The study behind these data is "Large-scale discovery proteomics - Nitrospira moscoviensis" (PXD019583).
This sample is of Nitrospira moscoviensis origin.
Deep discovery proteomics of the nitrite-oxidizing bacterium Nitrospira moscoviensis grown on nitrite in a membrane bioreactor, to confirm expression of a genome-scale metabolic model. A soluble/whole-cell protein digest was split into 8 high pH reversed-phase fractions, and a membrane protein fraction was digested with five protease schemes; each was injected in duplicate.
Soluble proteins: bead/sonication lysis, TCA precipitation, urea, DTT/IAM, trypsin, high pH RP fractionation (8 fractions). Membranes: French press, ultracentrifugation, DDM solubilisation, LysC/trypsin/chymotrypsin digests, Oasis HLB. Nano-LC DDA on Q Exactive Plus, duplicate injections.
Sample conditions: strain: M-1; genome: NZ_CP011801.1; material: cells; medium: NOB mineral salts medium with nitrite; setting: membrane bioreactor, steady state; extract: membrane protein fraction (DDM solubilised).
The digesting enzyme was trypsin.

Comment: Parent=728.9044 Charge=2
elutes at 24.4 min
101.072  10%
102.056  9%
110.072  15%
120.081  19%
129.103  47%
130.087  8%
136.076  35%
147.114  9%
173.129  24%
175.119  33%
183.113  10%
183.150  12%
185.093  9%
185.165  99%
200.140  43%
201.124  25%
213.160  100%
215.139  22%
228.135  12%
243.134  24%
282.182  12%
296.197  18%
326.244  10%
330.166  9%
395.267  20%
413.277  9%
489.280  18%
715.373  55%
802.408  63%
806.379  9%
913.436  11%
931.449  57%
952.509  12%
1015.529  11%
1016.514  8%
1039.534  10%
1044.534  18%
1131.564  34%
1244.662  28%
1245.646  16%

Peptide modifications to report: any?
Modifications to report: none.

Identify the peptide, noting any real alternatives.
1) VILSLESPESQVR: 0.99

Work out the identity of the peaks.
101.072 is imm(Q) | 102.056 is imm(E) | 173.129 is internal LS-CO | 175.119 is y1+ | 183.113 is internal LS-H2O | 185.093 is internal SP | 185.165 is a2+ | 200.140 is internal QV-CO | 201.124 is internal LS | 213.160 is b2+ | 215.139 is internal LE-CO | 228.135 is internal QV | 243.134 is internal LE | 326.244 is b3+ | 330.166 is internal SLE | 395.267 is b4-H2O+ | 413.277 is b4+ | 489.280 is y4+ | 715.373 is y6+ | 802.408 is y7+ | 913.436 is y8-H2O+ | 931.449 is y8+ | 1044.534 is y9+ | 1131.564 is y10+

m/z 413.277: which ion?
m/z 413.277 = b4+; the first 4 residues (VILS), charge 1+.

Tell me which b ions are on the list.
b2, b3 and b4.